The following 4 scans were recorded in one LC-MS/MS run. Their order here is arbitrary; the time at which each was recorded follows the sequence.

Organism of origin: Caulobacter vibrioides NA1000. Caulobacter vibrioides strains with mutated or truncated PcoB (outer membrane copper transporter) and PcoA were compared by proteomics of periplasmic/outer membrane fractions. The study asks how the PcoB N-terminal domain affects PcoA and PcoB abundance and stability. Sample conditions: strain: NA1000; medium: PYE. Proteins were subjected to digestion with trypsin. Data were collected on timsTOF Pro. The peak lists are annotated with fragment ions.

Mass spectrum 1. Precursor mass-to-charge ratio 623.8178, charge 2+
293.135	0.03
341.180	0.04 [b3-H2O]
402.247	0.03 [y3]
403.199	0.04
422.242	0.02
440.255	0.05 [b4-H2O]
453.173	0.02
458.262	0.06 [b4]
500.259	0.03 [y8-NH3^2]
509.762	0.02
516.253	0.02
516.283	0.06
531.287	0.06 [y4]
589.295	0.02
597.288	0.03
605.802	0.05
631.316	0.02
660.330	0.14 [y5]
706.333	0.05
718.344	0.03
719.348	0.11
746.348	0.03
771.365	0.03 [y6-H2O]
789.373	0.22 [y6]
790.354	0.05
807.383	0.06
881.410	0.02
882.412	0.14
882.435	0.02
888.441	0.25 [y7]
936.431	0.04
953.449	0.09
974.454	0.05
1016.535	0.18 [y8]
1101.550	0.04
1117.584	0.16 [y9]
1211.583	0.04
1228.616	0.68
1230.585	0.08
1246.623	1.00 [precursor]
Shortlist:
1. ETKVEEEVQR (confidence 0.99)
RT: 19.3 min

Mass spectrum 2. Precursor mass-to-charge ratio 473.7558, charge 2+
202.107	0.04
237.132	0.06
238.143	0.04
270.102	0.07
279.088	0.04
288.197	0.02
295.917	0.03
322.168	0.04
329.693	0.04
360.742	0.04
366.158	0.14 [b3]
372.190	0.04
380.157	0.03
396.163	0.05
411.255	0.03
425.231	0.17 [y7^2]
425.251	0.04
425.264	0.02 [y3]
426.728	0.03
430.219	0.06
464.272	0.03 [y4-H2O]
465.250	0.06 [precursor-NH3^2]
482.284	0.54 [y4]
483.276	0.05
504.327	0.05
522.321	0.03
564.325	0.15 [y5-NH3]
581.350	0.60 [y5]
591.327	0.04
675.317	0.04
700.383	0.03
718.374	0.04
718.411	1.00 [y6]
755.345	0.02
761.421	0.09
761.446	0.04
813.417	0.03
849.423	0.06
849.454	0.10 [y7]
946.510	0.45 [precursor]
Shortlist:
1. PMHVGHLR (confidence 0.99)
RT: 11.9 min

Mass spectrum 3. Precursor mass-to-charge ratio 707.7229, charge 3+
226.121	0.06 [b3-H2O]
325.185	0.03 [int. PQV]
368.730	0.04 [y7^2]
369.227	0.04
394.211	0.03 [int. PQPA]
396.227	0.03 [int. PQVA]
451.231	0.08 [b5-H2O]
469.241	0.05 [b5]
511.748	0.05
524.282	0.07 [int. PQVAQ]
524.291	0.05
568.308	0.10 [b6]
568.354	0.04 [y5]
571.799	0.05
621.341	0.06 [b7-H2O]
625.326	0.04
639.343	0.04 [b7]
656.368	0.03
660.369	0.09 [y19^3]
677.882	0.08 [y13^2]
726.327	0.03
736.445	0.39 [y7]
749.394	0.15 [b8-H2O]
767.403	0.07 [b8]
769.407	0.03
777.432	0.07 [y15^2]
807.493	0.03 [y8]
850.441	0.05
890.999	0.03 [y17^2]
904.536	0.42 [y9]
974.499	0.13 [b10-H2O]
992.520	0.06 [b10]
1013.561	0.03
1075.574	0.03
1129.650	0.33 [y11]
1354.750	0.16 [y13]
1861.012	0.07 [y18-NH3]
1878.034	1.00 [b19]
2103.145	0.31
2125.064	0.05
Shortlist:
1. AATPQVAQPQPQPAPAPARPK (confidence 0.99)
RT: 19.6 min

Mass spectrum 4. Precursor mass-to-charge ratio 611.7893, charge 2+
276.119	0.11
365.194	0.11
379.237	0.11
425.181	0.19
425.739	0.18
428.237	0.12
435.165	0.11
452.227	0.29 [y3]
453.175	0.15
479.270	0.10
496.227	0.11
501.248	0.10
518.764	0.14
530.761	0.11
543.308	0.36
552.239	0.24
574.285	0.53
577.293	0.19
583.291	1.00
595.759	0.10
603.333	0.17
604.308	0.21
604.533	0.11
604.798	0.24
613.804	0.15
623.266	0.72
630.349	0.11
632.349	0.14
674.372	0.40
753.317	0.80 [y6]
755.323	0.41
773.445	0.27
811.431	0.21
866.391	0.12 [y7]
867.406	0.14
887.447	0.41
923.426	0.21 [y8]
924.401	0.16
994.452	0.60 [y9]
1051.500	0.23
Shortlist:
1. LDAGLEGDNYR (confidence 0.99)
RT: 22.7 min